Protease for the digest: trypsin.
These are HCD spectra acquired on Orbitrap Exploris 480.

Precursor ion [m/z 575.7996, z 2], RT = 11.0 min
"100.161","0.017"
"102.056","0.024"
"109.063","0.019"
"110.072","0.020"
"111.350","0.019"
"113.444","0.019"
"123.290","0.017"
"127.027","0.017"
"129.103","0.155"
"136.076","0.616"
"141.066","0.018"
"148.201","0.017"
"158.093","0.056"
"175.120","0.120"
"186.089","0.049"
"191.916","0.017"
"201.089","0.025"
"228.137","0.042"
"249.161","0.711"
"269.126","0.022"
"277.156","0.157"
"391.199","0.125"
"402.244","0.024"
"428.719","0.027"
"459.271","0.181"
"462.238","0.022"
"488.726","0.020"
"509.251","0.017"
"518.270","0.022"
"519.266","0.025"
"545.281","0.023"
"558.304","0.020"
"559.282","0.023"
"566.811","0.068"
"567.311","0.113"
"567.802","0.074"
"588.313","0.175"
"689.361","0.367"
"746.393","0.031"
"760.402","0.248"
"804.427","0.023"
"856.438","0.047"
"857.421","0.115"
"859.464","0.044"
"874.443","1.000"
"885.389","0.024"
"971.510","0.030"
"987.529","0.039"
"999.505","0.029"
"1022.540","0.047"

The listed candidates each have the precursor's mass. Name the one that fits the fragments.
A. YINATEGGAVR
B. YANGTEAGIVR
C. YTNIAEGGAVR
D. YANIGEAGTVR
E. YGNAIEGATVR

Select A (YINATEGGAVR). How many b and y ions does each candidate match? 11 for A, 2 for B, 5 for C, 5 for D and 3 for E.

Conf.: 99%
Assigned peaks: y1 +R = 175.12; y4 +GAV = 402.24; y5 +G = 459.27; y6 +E = 588.31; y7 +T = 689.36; y8 +A = 760.40; y9 +N = 874.44; y10 +I = 987.53; b2 +YI = 277.16; b3 +N = 391.20; b4 +A = 462.24; y1-NH3 = 158.09; y9-H2O = 856.44; y9-NH3 = 857.42; y9-H2O(2+) = 428.72; a2 = 249.16; internal NA = 186.09; internal IN = 228.14; E immonium = 102.06; Y immonium = 136.08